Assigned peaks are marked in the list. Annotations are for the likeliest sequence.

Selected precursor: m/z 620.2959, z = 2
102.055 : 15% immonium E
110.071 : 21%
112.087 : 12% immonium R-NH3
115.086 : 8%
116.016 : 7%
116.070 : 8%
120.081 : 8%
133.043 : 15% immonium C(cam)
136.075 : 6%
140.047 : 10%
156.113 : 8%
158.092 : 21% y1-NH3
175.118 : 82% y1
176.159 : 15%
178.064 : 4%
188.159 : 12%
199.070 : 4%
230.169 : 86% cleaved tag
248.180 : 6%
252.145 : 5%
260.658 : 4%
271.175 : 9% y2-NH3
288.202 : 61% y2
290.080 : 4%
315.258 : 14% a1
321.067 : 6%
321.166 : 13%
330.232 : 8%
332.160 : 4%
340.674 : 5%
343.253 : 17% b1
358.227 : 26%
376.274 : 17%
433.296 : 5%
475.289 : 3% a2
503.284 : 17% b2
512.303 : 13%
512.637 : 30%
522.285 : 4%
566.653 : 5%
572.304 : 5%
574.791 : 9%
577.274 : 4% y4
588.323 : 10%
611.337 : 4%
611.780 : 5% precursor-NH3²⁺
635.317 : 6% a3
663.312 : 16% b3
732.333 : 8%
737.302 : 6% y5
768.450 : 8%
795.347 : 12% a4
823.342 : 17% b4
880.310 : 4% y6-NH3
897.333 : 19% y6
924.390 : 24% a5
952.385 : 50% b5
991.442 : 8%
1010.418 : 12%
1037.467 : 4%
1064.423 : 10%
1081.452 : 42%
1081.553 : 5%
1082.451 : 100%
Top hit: (tmt)-LC(cam)C(cam)C(cam)ELR [high, 99%]
Mass error: -0.0 ppm; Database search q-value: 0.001; Protein: Proteasome activator complex subunit 3 (NEMVEDRAFT_v1g180943, A7RQX5); Residues: 194-200; Protein's organism: Nematostella vectensis

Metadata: The origin of the sample is Nematostella vectensis. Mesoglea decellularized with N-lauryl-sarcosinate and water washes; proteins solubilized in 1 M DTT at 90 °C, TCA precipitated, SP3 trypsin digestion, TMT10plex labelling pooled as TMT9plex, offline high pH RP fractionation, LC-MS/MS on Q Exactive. Conditions of this sample: material: decellularized mesoglea (extracellular matrix). Digestion protease: trypsin. Measured on Q Exactive.